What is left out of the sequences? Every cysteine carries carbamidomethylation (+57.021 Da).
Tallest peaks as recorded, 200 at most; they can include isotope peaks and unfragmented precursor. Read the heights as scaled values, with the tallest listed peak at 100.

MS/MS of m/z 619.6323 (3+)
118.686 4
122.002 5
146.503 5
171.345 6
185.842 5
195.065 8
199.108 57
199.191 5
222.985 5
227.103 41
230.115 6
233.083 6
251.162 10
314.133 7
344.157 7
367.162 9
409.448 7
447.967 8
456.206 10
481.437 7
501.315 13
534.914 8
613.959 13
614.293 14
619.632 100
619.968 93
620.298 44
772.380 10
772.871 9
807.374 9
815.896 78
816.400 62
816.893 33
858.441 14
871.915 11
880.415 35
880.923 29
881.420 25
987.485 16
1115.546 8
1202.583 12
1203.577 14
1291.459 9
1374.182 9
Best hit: PESAAAQSQENQDTRPK
Conf.: near certain, 99%
PTMs: none
Molecular formula: C74H121N25O31
Monoisotopic mass: 1855.8660 Da
Precursor mass error: +4.9 ppm
Bonds covered: 10 of 16
From protein: Melanoma-associated antigen D2 (MAGED2, Q9UNF1)
Location: 155-171
Species: Homo sapiens
Observed mass: 1855.875 Da
Order taken from the database: A6-Q7, N11-D13, T14-R15, P16-K17
Matched peaks: 199.11 (a2); 227.10 (b2); 230.12 (int. SAA); 251.16 (y4^2); 314.13 (b3); 344.16 (int. QSQ); 367.16 (b4-H2O); 456.21 (b5); 501.32 (y4); 613.96 (p-NH3^3); 614.29 (p-NH3^3 13C); 619.63 (p^3); 619.97 (p^3 13C); 620.30 (p^3 13C2); 772.38 (y14^2); 807.37 (b15^2); 815.90 (y15^2); 816.40 (y15^2 13C); 858.44 (y7); 871.92 (y16-NH3^2); 880.42 (y16^2); 880.92 (y16^2 13C); 881.42 (y16^2 13C2); 987.49 (y8); 1115.55 (y9); 1202.58 (y10); 1203.58 (y10 13C)

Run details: Sampled organism(s): Homo sapiens. Ions fragmented via HCD.